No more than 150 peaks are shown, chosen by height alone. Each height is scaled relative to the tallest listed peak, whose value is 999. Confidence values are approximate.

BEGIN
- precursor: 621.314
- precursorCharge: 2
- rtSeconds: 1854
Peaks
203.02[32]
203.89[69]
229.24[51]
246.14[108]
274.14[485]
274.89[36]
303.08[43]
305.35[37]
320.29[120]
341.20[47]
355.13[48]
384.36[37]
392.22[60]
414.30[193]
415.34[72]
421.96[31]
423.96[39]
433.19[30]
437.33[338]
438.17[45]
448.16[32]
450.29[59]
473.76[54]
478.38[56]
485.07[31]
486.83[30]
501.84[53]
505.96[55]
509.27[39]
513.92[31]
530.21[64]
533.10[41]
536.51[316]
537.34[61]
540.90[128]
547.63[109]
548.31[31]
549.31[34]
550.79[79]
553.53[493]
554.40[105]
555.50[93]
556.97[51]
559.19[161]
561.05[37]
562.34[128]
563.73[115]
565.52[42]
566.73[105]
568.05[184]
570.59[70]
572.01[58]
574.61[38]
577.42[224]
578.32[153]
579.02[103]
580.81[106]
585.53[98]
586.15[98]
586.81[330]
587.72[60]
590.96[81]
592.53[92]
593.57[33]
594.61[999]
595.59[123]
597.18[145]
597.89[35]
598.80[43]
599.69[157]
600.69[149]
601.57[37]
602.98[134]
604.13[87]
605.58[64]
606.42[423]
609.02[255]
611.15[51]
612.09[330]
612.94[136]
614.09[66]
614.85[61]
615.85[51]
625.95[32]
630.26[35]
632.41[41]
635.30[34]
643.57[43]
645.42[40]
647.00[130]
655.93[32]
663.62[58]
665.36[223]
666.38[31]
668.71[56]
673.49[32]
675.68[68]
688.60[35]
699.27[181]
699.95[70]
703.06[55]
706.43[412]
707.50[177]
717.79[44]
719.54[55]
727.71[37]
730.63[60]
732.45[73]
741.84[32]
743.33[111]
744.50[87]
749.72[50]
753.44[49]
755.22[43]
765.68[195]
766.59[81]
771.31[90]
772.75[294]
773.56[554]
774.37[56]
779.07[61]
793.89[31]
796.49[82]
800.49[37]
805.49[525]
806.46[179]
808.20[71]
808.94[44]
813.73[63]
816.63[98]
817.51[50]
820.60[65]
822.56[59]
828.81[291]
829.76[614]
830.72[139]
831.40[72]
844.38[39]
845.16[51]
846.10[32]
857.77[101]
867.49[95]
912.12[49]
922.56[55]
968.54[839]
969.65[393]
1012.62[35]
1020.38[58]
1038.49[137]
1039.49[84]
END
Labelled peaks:
  414.30 y_4
  577.42 y_5 +Y
  706.43 y_6 +E
  805.49 y_7 +V
  968.54 y_8 +Y
  274.14 b_2 +SW
  437.33 b_3 +Y
  665.36 b_5 +VE
  1038.49 b_8 +YPI
  246.14 a_2
  612.09 parent-H2O 2+
  415.34 y_4 M+1
  438.17 b_3 M+1
  666.38 b_5 M+1
  707.50 y_6 M+1
  806.46 y_7 M+1
  969.65 y_8 M+1
  1039.49 b_8 M+1
Candidate sequences:
1. SWYVEYPIGK (near certain)
Modifications: none
Intensity explained: 27%
Bond coverage: 6 of 9
Stretches of unproven order: S1-W2, P7-I8, G9-K10

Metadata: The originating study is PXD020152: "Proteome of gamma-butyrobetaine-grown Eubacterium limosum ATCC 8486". organism=Eubacterium limosum. Experimental condition: strain: ATCC 8486; genome: CP019962.1; material: cells; treatment: gamma-butyrobetaine as growth substrate; dose: 50 mM; medium: defined anaerobic low salt medium. Cleaved with trypsin. The measurements were made on Orbitrap Fusion. Fragment masses are of low resolution, good to about 0.5 m/z.